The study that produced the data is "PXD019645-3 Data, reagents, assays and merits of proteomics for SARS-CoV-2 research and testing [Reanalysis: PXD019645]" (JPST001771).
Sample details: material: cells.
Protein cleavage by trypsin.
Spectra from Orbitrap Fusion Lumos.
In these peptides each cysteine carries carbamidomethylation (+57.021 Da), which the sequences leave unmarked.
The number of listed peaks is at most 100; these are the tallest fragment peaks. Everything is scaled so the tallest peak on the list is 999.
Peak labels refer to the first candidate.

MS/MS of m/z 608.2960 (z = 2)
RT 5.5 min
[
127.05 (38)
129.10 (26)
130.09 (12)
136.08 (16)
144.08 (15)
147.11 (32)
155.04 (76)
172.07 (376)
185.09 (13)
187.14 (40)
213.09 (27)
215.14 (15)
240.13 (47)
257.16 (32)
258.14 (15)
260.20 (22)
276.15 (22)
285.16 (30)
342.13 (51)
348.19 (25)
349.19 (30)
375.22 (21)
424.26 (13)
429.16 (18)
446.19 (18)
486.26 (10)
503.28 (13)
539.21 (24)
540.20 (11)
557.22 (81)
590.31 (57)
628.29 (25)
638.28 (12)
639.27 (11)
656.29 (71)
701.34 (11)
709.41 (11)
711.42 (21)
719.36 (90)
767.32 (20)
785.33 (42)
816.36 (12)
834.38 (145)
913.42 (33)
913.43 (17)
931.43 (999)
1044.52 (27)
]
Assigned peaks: y1+ +K at 147.11; y2+ +E at 276.15; y3+ +V at 375.22; y4+ +Q at 503.28; y5+ +S at 590.31; y6+ +E at 719.36; y7+ +D at 834.38; y8+ +P at 931.43; y9+ +I at 1044.52; b2+ +GN at 172.07; b3+ +I at 285.16; y1-H2O+ at 129.10; y1-NH3+ at 130.09; y2-H2O+ at 258.14; y4-NH3+ at 486.26; y6-H2O+ at 701.34; y7-H2O+ at 816.36; y8-H2O+ at 913.43; b2-NH3+ at 155.04; a2+ at 144.08; a3+ at 257.16; internal PD-CO at 185.09; internal PD at 213.09; internal PDE at 342.13; internal PDES at 429.16; internal PDESQ at 557.22; internal PDESQV at 656.29
Candidate: GNIPDESQVEK 99%
Mods: none
Formula: C50H82N14O21
Calculated monoisotopic mass: 1214.5779 Da
Mass error: -0.4 ppm
Intensity explained: 83%
Backbone bonds with an ion: 9 of 10
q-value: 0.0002
Residues the ladder does not order: G1-N2